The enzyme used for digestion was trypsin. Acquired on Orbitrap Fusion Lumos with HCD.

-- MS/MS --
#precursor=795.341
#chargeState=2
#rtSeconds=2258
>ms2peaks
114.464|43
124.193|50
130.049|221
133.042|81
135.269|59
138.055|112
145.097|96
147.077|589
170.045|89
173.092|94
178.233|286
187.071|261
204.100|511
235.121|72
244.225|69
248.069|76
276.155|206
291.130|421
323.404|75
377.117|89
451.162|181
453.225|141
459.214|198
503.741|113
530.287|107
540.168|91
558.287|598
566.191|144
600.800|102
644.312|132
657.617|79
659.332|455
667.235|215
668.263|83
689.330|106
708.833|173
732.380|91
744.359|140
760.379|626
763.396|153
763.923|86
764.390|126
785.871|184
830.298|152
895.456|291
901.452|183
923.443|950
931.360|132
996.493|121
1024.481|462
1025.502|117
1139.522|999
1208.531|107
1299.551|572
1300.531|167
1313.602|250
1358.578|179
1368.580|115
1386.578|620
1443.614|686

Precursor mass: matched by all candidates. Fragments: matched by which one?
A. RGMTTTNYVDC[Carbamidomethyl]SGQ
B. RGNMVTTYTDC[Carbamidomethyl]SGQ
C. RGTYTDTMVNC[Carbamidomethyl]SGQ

Pick B, RGNMVTTYTDC[Carbamidomethyl]SGQ. Match counts for b and y ions: 10 for A, 18 for B and 8 for C.

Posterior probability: 0.99
Labelled peaks: {"y1": 147.077, "y2": 204.100, "y3": 291.130, "y4": 451.162, "y5": 566.191, "y6": 667.235, "y7": 830.298, "y8": 931.360, "b4": 459.214, "b5": 558.287, "b6": 659.332, "b7": 760.379, "b8": 923.443, "b9": 1024.481, "b10": 1139.522, "b11": 1299.551, "b12": 1386.578, "b13": 1443.614, "y1-NH3": 130.049, "y2-NH3": 187.071, "b8-H2O++": 453.225, "b9-H2O++": 503.741, "b12-H2O": 1368.580, "a5": 530.287, "a7": 732.380, "a9": 996.493, "int. C[Carbamidomethyl]S": 248.069, "Imm-C(cam)": 133.042}